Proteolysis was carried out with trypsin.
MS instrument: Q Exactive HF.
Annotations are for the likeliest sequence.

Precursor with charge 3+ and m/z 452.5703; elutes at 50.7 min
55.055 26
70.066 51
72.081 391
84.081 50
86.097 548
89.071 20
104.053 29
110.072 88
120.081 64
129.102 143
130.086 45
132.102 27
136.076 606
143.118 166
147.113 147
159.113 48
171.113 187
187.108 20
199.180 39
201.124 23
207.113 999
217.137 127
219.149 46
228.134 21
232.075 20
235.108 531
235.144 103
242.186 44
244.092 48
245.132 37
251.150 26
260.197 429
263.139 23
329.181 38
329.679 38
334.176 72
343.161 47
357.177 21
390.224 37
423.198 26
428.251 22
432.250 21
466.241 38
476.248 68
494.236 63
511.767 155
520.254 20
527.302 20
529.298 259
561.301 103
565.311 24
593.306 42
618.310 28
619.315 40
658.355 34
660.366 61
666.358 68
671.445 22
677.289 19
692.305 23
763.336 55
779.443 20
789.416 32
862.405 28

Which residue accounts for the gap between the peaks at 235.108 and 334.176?
Taking the difference yields 99.068, in agreement with valine (V), residue mass 99.068.

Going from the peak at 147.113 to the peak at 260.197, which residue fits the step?
Spacing 113.084 -> leucine or isoleucine (L/I), residue mass 113.084.

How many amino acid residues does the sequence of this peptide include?
Its length is 13 residues.

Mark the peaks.
y1	147.11
y2	260.20
y4	432.25
y5	529.30
y6	666.36
y7	779.44
y7++	390.22
y9++	476.25
y10++	511.77
y11++	561.30
b2	235.11
b3	334.18
y1-H2O	129.10
y1-NH3	130.09
y2-H2O	242.19
a2	207.11
internal VA-CO	143.12
internal VA	171.11
internal VAG	228.13
internal YV-CO	235.14
internal AGD	244.09
internal IH	251.15
internal YV	263.14
internal VAGD	343.16
internal AGDI	357.18
internal GDIH	423.20
imm. P	70.07
imm. V	72.08
imm. K-NH3	84.08
imm. L/I	86.10
imm. H	110.07
imm. Y	136.08

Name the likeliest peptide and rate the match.
1. AYVAGDIHPGDLK: 99%

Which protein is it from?
Phosphoribosylaminoimidazole-succinocarboxamide synthase (CNAG_00143, J9VKS0), residues 167 to 179.

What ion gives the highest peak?
The ion at m/z 207.113 is a2, corresponding to the first 2 residues (AY), charge 1+, minus CO.

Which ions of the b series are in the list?
b2 and b3.

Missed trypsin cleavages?
Zero missed sites.